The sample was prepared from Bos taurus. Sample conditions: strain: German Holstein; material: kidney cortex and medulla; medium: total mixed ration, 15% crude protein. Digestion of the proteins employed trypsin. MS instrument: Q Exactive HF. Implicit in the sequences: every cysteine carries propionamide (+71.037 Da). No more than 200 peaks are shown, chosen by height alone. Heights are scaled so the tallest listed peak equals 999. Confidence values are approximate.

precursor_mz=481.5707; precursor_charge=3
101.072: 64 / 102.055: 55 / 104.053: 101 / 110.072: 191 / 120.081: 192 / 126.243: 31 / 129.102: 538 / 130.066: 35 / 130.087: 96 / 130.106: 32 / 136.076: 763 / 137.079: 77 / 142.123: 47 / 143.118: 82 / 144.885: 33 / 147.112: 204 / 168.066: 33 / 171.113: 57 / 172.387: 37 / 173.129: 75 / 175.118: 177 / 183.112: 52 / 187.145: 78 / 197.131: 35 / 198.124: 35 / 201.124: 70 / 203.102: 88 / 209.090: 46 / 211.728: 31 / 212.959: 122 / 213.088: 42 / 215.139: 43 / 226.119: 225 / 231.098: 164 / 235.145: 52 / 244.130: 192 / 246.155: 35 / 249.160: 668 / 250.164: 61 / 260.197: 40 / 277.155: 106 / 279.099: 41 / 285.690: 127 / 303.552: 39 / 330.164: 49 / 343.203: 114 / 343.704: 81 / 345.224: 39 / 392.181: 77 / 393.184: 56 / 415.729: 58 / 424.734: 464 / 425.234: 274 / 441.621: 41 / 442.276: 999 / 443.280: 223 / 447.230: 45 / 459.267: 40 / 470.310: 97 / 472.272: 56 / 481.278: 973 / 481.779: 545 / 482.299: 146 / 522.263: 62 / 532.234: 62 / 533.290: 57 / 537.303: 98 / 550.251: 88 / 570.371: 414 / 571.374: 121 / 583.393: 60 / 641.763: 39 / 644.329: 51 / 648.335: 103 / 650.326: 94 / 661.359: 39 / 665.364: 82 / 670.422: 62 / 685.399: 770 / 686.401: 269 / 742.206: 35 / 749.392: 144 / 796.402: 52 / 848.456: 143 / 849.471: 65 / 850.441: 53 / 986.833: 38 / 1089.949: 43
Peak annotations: 147.112 -> y1; 260.197 -> y2; 537.303 -> y4; 665.364 -> y5; 796.402 -> y6; 447.230 -> y7(2+); 231.098 -> b2; 330.164 -> b3; 550.251 -> b5; 129.102 -> y1-18; 130.087 -> y1-17; 648.335 -> y5-17; 213.088 -> b2-18; 203.102 -> a2; 392.181 -> int. EVY; 101.072 -> immonium Q; 102.055 -> immonium E; 104.053 -> immonium M; 136.076 -> immonium Y; 130.106 -> y1-18 M+1; 137.079 -> immonium Y M+1
First choice: TEVYGPMQNYLK
How sure: high, 99%
Molecular formula: C65H99N15O20S
Monoisotopic mass: 1441.6912 Da
Cleavages seen: 8 of 11
From protein: Aminopeptidase N (ANPEP, P79098)
Residues: 711-722
Precursor neutral mass: 1441.690 Da
Order taken from the database: T1-E2, Y4-G5, N9-Y10
Likely co-fragmented peptide: RLTVLSLQESGLK [z=3] - 470.310 -> b4; 533.290 -> y5; 583.393 -> b5; 670.422 -> b6